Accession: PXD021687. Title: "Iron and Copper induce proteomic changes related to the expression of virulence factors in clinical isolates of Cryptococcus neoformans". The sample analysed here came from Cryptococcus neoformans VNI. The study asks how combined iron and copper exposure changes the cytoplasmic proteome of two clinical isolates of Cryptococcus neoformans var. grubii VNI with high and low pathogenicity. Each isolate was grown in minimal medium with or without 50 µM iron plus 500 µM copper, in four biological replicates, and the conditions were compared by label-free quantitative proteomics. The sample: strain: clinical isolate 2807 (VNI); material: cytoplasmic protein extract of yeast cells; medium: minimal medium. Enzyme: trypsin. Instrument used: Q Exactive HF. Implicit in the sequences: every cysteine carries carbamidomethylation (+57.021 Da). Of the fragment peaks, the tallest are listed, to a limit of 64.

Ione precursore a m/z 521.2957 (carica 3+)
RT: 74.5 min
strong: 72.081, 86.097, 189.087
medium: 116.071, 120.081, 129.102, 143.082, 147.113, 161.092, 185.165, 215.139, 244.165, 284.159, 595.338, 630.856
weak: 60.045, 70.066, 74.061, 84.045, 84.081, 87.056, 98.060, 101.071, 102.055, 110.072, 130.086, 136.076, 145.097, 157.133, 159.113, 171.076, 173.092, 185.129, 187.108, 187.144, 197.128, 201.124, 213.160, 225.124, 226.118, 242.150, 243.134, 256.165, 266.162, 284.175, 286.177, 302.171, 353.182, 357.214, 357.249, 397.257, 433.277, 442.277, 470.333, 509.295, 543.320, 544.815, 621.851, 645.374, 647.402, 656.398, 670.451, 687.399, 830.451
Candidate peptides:
  STIATALEQHLLHK (prob. 0.99)
Mods: none
Chemical formula: C69H116N20O21
Intensity explained: 65%
Source protein: Adenylyl-sulfate kinase (CNAG_02202, J9VMZ3)
Location: 39-52
Protein's organism: Cryptococcus neoformans
Ions assigned:
  60.045 a1
  74.061 y1^2
  84.045 immonium E-18
  84.081 immonium K-17
  86.097 immonium L/I
  101.071 immonium Q
  102.055 immonium E
  110.072 immonium H
  129.102 y1-18
  130.086 y1-17
  145.097 AT-28 internal
  147.113 y1
  157.133 IA-28 internal
  161.092 a2
  171.076 b2-18
  173.092 AT internal
  185.129 IA internal
  187.144 TI-28 internal
  189.087 b2
  197.128 TI-18 internal
  215.139 TI internal
  225.124 LE-18 internal
  243.134 LE internal
  266.162 y2-18
  284.159 b3-18
  284.175 y2
  286.177 TIA internal
  302.171 b3
  357.214 IATA internal
  397.257 y3
  509.295 y8^2
  544.815 y9^2
  595.338 y10^2
  621.851 y11-18^2
  630.856 y11^2
  647.402 y5
  687.399 y12^2